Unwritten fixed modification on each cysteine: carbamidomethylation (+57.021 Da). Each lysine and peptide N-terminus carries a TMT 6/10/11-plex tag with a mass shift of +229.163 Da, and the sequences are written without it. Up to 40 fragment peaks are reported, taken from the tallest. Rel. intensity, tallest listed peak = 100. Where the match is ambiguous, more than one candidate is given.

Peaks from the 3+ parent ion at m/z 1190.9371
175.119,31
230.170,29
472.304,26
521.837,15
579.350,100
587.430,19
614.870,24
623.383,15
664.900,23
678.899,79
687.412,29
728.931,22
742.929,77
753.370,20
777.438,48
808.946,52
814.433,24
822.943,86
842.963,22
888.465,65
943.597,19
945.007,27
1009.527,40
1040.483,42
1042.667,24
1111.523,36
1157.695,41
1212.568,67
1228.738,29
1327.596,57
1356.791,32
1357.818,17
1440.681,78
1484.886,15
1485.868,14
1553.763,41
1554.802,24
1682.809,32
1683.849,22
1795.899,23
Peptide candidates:
#1 KQVEVDAQQCMLEILDTAGTEQFTAMR	0.99
Molecular formula: C146[13C]8H254N38[15N]2O50S3 | Precursor mass error: -1.1 ppm | Cleavages seen: 18 of 26 | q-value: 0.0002 | Neutral mass: 3569.789 Da
Interpreted peaks:
175.12 y1
230.17 cleaved tag
472.30 b4(2+)
521.84 b5(2+)
579.35 b6(2+)
587.43 b1
614.87 b7(2+)
678.90 b8(2+)
742.93 b9(2+)
753.37 y6
814.43 b10-NH3(2+)
822.94 b10(2+)
888.47 b11(2+)
943.60 b4
945.01 b12(2+)
1009.53 b13(2+)
1040.48 y9
1042.67 b5
1111.52 y10
1157.70 b6
1212.57 y11
1228.74 b7
1327.60 y12
1356.79 b8
1440.68 y13
1553.76 y14
1682.81 y15
1795.90 y16

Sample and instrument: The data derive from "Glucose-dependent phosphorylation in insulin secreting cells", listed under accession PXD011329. Sample organism: Rattus norvegicus. Experimental condition: strain: INS-1E; material: cell lysate; medium: Krebs-Ringer bicarbonate HEPES buffer; extract: TiO2 phosphopeptide-enriched; multiplexed conditions: high glucose 16.7 mM and low glucose 2.5 mM at 5, 30 and 60 min. Digested with trypsin. Which instrument? LTQ Orbitrap Elite.